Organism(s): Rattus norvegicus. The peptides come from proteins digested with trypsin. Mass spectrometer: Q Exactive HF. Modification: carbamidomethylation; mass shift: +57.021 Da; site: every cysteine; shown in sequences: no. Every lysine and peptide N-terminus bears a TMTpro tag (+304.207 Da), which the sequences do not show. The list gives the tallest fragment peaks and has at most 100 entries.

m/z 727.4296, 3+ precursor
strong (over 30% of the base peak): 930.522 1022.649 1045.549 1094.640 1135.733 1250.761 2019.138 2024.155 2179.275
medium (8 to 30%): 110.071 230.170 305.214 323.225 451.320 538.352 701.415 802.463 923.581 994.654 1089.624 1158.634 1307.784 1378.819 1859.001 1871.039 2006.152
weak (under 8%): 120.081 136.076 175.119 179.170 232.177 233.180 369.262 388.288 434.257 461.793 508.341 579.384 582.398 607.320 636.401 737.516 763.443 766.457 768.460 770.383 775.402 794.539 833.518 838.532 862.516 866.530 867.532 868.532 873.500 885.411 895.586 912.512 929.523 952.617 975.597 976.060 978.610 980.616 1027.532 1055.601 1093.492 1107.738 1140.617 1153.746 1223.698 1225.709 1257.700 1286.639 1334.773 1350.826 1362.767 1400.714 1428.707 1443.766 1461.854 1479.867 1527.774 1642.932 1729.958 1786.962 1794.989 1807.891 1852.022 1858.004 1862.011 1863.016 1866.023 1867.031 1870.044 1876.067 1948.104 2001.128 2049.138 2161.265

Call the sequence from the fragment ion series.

With m/z 727.4296 and charge 3+, the precursor has a neutral mass of 2179.267 Da.

y series, read from the C-terminus, beginning at water plus a proton (19.018):
y1 451.320: +432.302 = K(+304.21)
y2 538.352: +87.032 = S
y3 701.415: +163.063 = Y
y4 802.463: +101.048 = T
y5 873.500: +71.037 = A
y6 930.522: +57.022 = G
y7 1045.549: +115.027 = a gap consistent with D
y8 1158.634: +113.085 = L/I
y9 1257.700: +99.066 = V
y? 1443.766: +186.066 = tentatively W, or A + D, or E + G, order unknown
Difference between MH+ and the last y ion: 736.51 = K(+304.21) with the terminal +304.21

The b-ion series, read from the N-terminus, with a start of 1.007 (one proton):
b1 737.516: +736.509 = K(+304.21) with the terminal +304.21
b2 794.539: +57.023 = G
b3 923.581: +129.042 = E
b4 1022.649: +99.068 = V
b5 1135.733: +113.084 = L/I
b6 1250.761: +115.028 = a gap consistent with D
b7 1307.784: +57.023 = G
b8 1378.819: +71.035 = A
b9 1479.867: +101.048 = T
b10 1642.932: +163.065 = Y
b11 1729.958: +87.026 = S
From the last b ion up to MH+ less water: 432.31 = K(+304.21)

Reading, N- to C-terminus: KGEVL{115.028}GATYSK (unresolved stretches are given as masses). Read L as L or I.

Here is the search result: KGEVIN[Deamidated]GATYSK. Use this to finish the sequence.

The gap of 115.028 is N[Deamidated], calculated 115.027.
The peptide's calculated mass is 2179.267 Da.

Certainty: almost certain
Fragment matches: 136.076 = imm Y; 305.214 = tag ion; 369.262 = b1 2+; 451.320 = y1; 538.352 = y2; 701.415 = y3; 737.516 = b1; 794.539 = b2; 802.463 = y4; 873.500 = y5; 895.586 = a3; 912.512 = y6-H2O; 923.581 = b3; 930.522 = y6; 994.654 = a4; 1022.649 = b4; 1027.532 = y7-H2O; 1045.549 = y7; 1107.738 = a5; 1135.733 = b5; 1140.617 = y8-H2O; 1158.634 = y8; 1250.761 = b6; 1257.700 = y9; 1307.784 = b7; 1350.826 = a8; 1378.819 = b8; 1443.766 = y11; 1461.854 = b9-H2O; 1479.867 = b9; 1642.932 = b10; 1729.958 = b11